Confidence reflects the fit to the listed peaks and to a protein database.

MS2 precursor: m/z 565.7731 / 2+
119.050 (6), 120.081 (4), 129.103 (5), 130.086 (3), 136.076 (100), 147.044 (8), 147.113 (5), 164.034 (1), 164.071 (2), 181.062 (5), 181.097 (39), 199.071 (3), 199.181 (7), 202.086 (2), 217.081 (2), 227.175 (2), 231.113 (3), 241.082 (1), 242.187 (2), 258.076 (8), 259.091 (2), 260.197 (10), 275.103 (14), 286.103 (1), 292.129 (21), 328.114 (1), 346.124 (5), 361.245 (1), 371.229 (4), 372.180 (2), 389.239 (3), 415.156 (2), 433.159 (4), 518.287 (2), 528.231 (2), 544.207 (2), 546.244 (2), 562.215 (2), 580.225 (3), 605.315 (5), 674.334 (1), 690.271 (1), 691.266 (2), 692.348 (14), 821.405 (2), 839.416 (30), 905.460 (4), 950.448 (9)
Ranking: {"YQFSSEELK": 0.99}
Theoretical neutral mass: 1129.5292 Da; Bond coverage: 7 of 8; Protein: Complement component C6 (C6, P13671); Observed mass: 1129.532 Da
Peaks accounted for: 147.113 [y1], 260.197 [y2], 389.239 [y3], 518.287 [y4], 605.315 [y5], 692.348 [y6], 839.416 [y7], 292.129 [b2], 129.103 [y1-H2O], 130.086 [y1-NH3], 242.187 [y2-H2O], 371.229 [y3-H2O], 674.334 [y6-H2O], 821.405 [y7-H2O], 950.448 [y8-NH3], 275.103 [b2-NH3], 199.071 [internal SE-H2O], 217.081 [internal SE], 241.082 [internal EE-H2O], 259.091 [internal EE], 328.114 [internal SEE-H2O], 346.124 [internal SEE], 372.180 [internal EEL], 433.159 [internal SSEE], 120.081 [Imm-F], 136.076 [Imm-Y]

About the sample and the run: The sample originates from Homo sapiens. Precursors were fragmented using HCD.